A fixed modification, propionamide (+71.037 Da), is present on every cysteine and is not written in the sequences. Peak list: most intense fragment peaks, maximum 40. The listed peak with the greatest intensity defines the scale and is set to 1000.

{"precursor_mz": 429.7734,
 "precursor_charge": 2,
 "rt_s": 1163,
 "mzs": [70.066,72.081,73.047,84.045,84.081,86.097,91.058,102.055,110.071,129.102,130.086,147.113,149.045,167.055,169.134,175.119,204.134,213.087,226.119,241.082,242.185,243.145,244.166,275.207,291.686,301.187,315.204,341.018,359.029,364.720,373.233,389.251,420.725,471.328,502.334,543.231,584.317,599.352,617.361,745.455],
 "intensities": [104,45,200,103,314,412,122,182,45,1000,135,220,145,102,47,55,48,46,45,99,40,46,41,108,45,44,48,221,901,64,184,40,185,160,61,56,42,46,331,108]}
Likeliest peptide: IKDINKK [98%]
PTMs: none; Molecular formula: C38H71N11O11; Error: -1.4 ppm; Matched intensity: 49%; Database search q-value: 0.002; Precursor neutral mass: 857.532 Da; Stretches of unproven order: none
Annotated peaks:
129.102 → y(1)-H2O
86.097 → Imm-L/I
617.361 → y(5)
84.081 → Imm-K-NH3
147.113 → y(1)
373.233 → y(6)++
130.086 → y(1)-NH3
275.207 → y(2)
745.455 → y(6)
364.720 → y(6)-NH3++
502.334 → y(4)
599.352 → y(5)-H2O
242.185 → b(2)
389.251 → y(3)

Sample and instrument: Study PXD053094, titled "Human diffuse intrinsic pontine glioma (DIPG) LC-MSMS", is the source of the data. Sampled organism(s): Homo sapiens. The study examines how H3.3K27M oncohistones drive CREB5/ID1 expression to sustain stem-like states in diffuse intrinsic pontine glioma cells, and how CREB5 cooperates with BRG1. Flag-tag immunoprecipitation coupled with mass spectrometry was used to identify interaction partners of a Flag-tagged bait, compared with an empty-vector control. Sample details: material: anti-Flag immunoprecipitate from whole-cell lysate; extract: Flag affinity pull-down, SDS-PAGE gel bands. The enzyme used for digestion was trypsin. How were the spectra acquired? On Q Exactive HF, using HCD.